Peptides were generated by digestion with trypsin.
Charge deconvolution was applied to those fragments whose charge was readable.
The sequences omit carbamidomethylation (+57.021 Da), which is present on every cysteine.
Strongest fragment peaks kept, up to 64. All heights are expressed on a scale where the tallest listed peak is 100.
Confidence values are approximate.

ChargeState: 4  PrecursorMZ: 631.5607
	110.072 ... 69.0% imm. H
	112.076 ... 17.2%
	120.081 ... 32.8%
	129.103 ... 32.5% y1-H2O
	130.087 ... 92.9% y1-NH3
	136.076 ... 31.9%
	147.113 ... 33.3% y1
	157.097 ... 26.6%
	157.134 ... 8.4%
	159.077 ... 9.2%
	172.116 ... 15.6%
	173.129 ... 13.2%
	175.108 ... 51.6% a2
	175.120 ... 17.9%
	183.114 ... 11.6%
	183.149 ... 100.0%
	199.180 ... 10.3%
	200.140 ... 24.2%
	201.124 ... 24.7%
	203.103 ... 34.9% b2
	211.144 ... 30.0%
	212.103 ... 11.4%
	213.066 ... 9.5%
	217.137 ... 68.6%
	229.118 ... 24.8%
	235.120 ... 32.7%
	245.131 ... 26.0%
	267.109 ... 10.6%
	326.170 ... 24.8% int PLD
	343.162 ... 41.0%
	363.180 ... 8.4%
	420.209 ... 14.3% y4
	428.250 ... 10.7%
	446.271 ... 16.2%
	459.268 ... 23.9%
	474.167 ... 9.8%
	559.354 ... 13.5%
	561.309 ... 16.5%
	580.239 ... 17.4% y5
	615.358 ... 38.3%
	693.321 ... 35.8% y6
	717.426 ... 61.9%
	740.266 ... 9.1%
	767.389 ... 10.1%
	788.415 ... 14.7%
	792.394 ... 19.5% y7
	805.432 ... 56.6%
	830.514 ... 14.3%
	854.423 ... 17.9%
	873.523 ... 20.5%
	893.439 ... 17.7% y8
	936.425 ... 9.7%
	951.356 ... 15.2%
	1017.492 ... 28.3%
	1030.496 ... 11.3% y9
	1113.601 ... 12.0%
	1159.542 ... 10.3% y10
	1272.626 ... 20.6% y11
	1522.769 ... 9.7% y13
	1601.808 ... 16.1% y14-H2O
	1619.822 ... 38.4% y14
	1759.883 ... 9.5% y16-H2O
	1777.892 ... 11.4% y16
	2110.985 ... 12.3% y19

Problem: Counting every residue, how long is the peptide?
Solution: 23 residues in total.

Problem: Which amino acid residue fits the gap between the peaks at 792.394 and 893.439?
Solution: For a gap of 101.045, the match is threonine (T), with residue mass 101.048.

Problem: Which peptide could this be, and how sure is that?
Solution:
* TTPLDSMGTPHILEHTVLCGSEK	secure, 99%

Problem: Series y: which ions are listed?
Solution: y1, y4, y5, y6, y7, y8, y9, y10, y11, y13, y14, y16 and y19.

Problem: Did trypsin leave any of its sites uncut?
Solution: No missed sites.